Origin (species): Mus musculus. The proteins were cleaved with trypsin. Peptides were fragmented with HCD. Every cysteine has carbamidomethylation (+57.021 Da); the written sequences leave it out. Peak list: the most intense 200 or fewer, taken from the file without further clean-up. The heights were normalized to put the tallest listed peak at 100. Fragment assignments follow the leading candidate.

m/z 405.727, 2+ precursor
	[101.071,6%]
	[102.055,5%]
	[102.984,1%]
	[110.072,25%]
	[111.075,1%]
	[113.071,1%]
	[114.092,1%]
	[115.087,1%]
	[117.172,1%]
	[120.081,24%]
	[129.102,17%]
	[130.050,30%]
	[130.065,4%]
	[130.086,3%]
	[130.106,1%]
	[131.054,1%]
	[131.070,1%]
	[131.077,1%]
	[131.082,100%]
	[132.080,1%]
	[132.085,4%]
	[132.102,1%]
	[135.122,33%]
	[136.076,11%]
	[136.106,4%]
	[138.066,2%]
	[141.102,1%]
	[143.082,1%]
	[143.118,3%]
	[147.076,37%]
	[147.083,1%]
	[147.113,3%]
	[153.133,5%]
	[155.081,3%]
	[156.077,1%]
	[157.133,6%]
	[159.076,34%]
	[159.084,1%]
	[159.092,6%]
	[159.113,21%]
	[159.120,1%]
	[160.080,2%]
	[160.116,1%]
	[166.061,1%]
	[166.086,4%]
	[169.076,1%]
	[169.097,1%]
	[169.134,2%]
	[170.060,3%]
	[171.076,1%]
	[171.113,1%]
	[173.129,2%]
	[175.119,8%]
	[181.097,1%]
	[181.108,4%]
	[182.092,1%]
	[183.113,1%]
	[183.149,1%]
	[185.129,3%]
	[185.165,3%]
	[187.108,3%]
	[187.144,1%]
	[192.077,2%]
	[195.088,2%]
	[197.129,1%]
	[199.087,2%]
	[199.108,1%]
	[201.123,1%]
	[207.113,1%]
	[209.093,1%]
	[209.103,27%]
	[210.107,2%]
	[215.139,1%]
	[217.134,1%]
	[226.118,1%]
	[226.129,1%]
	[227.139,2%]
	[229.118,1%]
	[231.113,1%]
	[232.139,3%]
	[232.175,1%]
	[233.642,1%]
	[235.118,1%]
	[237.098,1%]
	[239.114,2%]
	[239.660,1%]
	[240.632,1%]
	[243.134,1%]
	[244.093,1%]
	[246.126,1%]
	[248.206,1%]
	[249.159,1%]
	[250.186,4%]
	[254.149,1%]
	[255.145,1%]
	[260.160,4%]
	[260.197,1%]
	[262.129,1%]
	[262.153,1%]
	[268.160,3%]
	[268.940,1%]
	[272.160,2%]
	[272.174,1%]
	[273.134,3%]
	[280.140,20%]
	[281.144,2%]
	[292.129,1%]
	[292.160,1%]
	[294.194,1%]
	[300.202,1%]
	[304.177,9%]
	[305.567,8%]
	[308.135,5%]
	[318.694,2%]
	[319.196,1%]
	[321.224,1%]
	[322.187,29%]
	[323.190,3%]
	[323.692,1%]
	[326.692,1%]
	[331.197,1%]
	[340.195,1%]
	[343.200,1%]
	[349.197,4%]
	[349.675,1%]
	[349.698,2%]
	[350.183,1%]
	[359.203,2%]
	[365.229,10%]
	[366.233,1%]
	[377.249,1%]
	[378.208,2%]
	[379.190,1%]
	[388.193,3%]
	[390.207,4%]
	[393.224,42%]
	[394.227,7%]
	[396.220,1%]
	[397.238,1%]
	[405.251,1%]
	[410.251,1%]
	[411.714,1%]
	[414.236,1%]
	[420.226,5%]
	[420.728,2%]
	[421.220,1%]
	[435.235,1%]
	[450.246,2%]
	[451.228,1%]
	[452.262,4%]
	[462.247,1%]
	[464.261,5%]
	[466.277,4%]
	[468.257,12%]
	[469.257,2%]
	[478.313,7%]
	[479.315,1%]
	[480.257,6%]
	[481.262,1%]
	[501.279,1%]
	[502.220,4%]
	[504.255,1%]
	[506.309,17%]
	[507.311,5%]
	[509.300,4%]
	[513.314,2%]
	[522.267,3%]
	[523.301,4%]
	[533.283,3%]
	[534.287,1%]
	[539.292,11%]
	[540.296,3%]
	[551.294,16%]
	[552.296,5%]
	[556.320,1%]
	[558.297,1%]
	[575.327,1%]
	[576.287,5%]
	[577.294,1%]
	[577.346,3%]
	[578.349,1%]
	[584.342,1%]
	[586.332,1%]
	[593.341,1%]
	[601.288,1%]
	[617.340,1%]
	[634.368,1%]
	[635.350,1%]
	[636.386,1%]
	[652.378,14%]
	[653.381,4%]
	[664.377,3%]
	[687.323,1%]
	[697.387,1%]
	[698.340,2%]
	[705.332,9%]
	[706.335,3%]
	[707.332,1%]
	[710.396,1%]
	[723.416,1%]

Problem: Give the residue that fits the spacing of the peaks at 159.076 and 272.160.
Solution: A residue mass of 113.084, that of leucine or isoleucine (L/I), matches the observed gap of 113.084.

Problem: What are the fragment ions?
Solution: 101.071: Imm-Q, 110.072: Imm-H, 111.075: Imm-H isotope, 130.050: y1-NH3, 131.082: a2, 132.085: a2 isotope, 147.076: y1, 159.076: b2, 226.118: y4-NH3^2+, 240.632: b5^2+, 243.134: y2-NH3, 254.149: b3-H2O, 260.160: y2, 272.160: b3, 280.140: internal AHA, 281.144: internal AHA isotope, 322.187: internal LAH, 323.190: internal LAH isotope, 326.692: y6^2+, 331.197: y3, 343.200: b4, 393.224: internal ALAH, 394.227: internal ALAH isotope, 450.246: y4-H2O, 451.228: y4-NH3, 452.262: a5, 462.247: b5-H2O, 468.257: y4, 469.257: y4 isotope, 480.257: b5, 481.262: b5 isotope, 522.267: y5-NH3, 523.301: a6, 533.283: b6-H2O, 534.287: b6-H2O isotope, 539.292: y5, 540.296: y5 isotope, 551.294: b6, 552.296: b6 isotope, 635.350: y6-NH3, 636.386: a7, 652.378: y6, 653.381: y6 isotope, 664.377: b7, 723.416: y7

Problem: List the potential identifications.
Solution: {"SALAHALQ": "99%"}